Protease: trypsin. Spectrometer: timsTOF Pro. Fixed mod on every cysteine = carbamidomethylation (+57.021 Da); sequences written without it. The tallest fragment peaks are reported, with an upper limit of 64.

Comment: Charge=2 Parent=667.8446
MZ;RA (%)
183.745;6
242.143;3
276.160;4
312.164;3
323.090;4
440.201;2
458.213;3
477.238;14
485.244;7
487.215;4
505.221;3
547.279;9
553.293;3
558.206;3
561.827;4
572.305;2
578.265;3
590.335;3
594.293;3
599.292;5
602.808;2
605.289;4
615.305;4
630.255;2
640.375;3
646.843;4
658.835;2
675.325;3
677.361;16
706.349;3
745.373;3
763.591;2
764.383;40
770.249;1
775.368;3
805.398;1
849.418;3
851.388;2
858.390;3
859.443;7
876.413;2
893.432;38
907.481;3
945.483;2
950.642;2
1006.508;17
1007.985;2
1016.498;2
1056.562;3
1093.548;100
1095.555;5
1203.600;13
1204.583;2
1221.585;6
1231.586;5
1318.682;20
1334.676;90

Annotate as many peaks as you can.
1093.548 = y(10), 764.383 = y(7), 893.432 = y(8), 1006.508 = y(9), 677.361 = y(6), 477.238 = y(4), 1203.600 = y(11)-H2O, 547.279 = y(10) 2+, 1221.585 = y(11), 590.335 = y(5), 553.293 = b(5)-H2O, 745.373 = b(7), 945.483 = b(9), 876.413 = y(8)-NH3, 1204.583 = y(11)-NH3, 572.305 = y(5)-H2O, 658.835 = precursor-H2O 2+

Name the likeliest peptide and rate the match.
{"IQSLESSLSNTR": "99%"}

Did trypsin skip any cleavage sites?
No missed cleavages.